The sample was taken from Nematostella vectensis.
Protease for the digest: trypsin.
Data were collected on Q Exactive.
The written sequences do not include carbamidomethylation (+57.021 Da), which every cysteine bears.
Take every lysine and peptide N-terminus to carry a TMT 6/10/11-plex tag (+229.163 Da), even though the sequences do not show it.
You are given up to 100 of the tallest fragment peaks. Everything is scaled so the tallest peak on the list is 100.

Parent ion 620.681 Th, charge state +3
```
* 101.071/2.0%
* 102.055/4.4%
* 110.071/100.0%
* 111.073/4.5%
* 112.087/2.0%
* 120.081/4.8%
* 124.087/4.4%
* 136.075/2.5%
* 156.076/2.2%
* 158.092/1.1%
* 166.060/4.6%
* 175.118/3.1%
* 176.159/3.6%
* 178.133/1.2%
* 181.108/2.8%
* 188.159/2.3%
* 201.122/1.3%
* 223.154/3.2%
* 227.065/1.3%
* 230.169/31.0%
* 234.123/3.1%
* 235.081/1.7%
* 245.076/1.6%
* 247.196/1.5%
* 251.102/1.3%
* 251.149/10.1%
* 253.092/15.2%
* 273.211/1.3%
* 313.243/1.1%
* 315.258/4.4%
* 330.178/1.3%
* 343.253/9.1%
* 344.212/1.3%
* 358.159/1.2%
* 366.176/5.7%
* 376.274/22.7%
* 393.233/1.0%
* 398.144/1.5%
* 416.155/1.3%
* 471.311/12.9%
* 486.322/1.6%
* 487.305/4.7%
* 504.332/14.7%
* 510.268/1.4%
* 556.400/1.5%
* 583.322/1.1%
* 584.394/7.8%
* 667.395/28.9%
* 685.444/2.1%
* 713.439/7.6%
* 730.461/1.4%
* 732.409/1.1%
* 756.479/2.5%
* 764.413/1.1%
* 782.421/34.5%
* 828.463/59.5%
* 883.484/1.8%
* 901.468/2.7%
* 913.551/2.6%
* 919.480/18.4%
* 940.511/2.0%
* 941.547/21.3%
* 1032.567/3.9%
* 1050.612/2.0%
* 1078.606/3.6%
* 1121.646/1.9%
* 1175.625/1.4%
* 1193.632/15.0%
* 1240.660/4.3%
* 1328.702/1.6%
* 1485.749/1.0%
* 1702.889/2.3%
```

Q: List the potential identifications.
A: IQLEDLHDYQK [very high, 99%]

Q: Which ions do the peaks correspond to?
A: y1 376.274; y2 504.332; y3 667.395; y4 782.421; y5 919.480; y6 1032.567; b1 343.253; b2 471.311; b3 584.394; b4 713.439; b5 828.463; b6 941.547; b7 1078.606; b8 1193.632; y2-H2O 486.322; y2-NH3 487.305; y4-H2O 764.413; y5-H2O 901.468; b8-H2O 1175.625; a1 315.258; a3 556.400; a4 685.444; a6 913.551; a7 1050.612; int LH-CO 223.154; int ED-H2O 227.065; int ED 245.076; int LH 251.149; int HD 253.092; int LED 358.159; int DLH 366.176; int HDY 416.155; imm Q 101.071; imm E 102.055; imm H 110.071; imm Y 136.075; tag ion 230.169; imm H 13C 111.073

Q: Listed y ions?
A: y1, y2, y3, y4, y5 and y6.